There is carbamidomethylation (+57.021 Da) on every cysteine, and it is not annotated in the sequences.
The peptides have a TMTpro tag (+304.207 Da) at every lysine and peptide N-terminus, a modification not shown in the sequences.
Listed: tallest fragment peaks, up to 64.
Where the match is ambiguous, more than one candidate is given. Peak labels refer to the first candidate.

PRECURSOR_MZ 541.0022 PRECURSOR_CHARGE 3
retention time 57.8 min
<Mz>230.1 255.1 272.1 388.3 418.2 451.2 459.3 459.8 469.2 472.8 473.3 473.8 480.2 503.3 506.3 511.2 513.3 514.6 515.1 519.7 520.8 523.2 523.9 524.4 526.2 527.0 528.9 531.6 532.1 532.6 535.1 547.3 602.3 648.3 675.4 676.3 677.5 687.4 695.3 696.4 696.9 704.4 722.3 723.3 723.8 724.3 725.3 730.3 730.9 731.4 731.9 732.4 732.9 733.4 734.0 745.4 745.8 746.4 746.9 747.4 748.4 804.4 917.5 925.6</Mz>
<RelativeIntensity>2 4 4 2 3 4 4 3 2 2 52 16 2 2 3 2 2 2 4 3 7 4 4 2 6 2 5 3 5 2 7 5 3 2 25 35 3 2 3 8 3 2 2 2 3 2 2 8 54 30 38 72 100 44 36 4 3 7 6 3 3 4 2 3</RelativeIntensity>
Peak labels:
272.1 y2
704.4 y3
473.3 y6^2+
602.3 y8^2+
418.2 b1
547.3 b2
676.3 b3
804.4 b5
917.5 b6
675.4 b7^2+
648.3 a3
Candidate: LEEAGLKPR
ID confidence: 99%
Molecular formula: C60[13C]14H127N15[15N]4O20
Monoisotopic mass: 1619.9856 Da
Error: -0.5 ppm
Intensity explained: 20%
Bonds covered: 6 of 8
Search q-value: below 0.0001
Order not shown by the fragments: A4-G5, P8-R9

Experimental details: Species sampled: Streptomyces formicae. Sample conditions: material: whole-cell biomass; medium: SFM agar; time: 5 days growth. Peptides were generated by digestion with trypsin. Spectra from Orbitrap Eclipse, fragmentation method CID. The fragment scans are low resolution (about ±0.5 m/z).